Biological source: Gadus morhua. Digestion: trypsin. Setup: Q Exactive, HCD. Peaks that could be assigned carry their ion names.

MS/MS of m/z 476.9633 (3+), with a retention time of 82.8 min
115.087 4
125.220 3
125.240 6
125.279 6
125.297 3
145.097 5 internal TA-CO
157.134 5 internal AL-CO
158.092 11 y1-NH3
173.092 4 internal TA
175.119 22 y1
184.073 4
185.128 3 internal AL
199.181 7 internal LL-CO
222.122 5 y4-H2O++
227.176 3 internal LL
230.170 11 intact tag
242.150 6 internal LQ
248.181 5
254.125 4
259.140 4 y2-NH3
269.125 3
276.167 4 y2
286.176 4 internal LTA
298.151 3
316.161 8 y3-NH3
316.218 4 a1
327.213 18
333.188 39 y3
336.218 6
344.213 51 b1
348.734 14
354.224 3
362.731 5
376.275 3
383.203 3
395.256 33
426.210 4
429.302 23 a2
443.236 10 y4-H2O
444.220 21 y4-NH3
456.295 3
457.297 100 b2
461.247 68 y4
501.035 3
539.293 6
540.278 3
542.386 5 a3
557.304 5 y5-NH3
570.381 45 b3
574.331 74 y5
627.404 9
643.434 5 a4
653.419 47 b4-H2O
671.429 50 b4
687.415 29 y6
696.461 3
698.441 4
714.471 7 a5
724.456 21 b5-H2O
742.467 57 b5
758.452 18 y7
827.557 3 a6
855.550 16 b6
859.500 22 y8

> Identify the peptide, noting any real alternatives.
(tmt)-NLLTALLQGTR
Match probability: 99%
Alternative assignments: -